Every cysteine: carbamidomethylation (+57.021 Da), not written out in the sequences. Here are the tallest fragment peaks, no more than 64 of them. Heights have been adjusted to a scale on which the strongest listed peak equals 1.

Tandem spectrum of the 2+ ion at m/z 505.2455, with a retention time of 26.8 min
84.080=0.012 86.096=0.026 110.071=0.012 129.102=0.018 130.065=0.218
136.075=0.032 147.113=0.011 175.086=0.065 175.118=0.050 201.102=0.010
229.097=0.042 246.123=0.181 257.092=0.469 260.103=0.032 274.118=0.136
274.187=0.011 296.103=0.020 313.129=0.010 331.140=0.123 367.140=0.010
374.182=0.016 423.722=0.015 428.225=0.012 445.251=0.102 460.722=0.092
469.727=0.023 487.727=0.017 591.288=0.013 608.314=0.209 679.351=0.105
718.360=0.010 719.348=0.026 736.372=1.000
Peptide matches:
* AW[Oxidation]GAYGNVR (strong, 90%)
Molecular formula: C45H64N14O13; Neutral mass: 1008.476 Da; Residues the ladder does not order: G6-N7
Interpreted peaks: 136.075 is Imm-Y | 175.118 is y1 | 246.123 is a2 | 260.103 is int W[Oxidation]G | 274.118 is b2 | 274.187 is y2 | 313.129 is b3-H2O | 331.140 is b3 | 428.225 is y4-NH3 | 445.251 is y4 | 469.727 is y8++ | 591.288 is y5-NH3 | 608.314 is y5 | 679.351 is y6 | 719.348 is y7-NH3 | 736.372 is y7

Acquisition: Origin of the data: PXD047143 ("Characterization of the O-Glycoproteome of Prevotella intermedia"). The sample originates from Prevotella intermedia ATCC 25611 = DSM 20706. The sample: strain: ATCC 25611. Cleaved with trypsin. Instrument used: Orbitrap Fusion Lumos.